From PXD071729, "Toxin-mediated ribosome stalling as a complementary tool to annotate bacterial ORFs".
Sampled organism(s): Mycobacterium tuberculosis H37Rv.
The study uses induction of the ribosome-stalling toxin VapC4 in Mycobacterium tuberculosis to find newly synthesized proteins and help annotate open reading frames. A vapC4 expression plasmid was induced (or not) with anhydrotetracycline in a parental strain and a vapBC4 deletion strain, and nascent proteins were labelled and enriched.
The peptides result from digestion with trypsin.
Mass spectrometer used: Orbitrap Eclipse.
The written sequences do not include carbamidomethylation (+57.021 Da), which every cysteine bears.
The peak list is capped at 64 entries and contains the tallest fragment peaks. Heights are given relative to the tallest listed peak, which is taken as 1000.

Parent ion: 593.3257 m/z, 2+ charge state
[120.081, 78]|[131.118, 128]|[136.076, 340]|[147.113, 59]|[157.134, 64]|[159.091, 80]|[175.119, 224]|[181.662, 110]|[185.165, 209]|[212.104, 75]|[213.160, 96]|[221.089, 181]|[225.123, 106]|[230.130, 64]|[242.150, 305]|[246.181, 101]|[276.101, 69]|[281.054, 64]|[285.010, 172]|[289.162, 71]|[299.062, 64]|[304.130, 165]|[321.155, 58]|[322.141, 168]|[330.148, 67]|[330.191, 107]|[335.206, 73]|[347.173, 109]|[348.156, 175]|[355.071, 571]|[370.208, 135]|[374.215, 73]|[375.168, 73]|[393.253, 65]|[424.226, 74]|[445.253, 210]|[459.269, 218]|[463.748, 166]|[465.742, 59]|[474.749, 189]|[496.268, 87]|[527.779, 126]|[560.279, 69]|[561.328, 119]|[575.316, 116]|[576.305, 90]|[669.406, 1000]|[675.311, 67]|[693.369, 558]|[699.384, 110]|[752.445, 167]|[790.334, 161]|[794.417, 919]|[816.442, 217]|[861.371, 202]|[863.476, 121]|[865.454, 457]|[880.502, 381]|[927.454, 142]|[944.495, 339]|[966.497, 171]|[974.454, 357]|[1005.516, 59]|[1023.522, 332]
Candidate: IQQM(ox)PLGINR, probability 99%
Monoisotopic mass: 1184.6336 Da
Precursor error: +2.8 ppm
Observed mass: 1184.637 Da
Residues whose order the peaks leave open: I1-Q2, P5-L6, G7-I8
Matched peaks:
- 175.119: y1
- 225.123: b2-NH3
- 242.150: b2
- 289.162: y2
- 335.206: y6++
- 370.208: b3
- 459.269: y4
- 561.328: precursor-CH4SO++
- 669.406: y6
- 752.445: y7-CH4SO
- 816.442: y7
- 880.502: y8-CH4SO
- 944.495: y8
Looks chimeric with: YGTATTFAQAR (2+, m/z 593.80): b3 322.141, y3 374.215, y4 445.253, y6 693.369, y7 794.417, y8 865.454, y9 966.497, y10 1023.522